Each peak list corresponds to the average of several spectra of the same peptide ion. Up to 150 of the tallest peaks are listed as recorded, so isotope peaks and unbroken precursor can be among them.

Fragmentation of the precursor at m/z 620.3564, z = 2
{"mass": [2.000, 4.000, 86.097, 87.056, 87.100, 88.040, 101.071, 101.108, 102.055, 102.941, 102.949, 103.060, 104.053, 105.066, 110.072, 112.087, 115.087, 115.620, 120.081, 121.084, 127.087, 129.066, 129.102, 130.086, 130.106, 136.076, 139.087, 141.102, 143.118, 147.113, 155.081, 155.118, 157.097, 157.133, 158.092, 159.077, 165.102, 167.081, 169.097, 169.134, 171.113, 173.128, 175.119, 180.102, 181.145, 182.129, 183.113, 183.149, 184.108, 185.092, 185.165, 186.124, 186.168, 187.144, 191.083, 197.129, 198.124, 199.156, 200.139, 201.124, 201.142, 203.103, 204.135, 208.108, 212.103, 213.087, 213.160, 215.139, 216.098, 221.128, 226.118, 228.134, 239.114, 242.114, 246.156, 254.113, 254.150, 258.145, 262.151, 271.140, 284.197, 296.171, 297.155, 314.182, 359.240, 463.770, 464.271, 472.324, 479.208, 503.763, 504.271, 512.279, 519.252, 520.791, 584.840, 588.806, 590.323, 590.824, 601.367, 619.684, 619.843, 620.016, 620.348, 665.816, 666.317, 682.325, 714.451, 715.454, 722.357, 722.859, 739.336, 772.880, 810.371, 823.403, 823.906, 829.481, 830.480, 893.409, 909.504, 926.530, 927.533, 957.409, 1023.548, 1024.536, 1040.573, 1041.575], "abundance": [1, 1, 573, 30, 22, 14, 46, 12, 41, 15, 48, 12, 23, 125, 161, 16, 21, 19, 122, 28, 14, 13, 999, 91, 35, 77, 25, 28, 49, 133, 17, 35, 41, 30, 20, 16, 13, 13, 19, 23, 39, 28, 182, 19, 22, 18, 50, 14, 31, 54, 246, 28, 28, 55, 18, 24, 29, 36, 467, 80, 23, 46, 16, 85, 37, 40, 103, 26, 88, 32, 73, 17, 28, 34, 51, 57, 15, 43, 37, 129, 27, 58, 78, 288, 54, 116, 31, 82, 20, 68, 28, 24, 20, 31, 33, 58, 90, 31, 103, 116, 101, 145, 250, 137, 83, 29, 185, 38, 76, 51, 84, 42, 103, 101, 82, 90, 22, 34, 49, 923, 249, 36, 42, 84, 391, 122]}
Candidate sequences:
- AKNPDIEIIAR - 0.99
Chemical formula: C54H94N16O17; Intensity explained: 48%; Cleavages seen: 10 of 10; Taxon: Escherichia coli
Interpreted peaks: 86.097 (L/I immonium), 87.056 (N immonium), 87.100 (L/I immonium M+1), 88.040 (D immonium), 101.108 (K immonium), 102.055 (E immonium), 112.087 (R-NH3 immonium), 158.092 (y1-NH3), 175.119 (y1), 182.129 (b2-H2O), 183.113 (b2-NH3), 184.108 (int(NP-CO)), 185.092 (int(PD-CO)), 200.139 (b2), 201.142 (b2 M+1), 212.103 (int(NP)), 213.087 (int(PD)), 246.156 (y2), 296.171 (b3-H2O), 297.155 (b3-NH3), 314.182 (b3), 359.240 (y3), 463.770 (y8^2+), 464.271 (y8^2+ M+1), 472.324 (y4), 512.279 (y9-NH3^2+), 520.791 (y9^2+), 584.840 (y10^2+), 601.367 (y5), 620.348 (precursor^2+), 714.451 (y6), 715.454 (y6 M+1), 829.481 (y7), 830.480 (y7 M+1), 909.504 (y8-NH3), 926.530 (y8), 927.533 (y8 M+1), 1023.548 (y9-NH3), 1040.573 (y9), 1041.575 (y9 M+1)

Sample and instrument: Taxon: Escherichia coli. The technique used to fragment the peptides was HCD.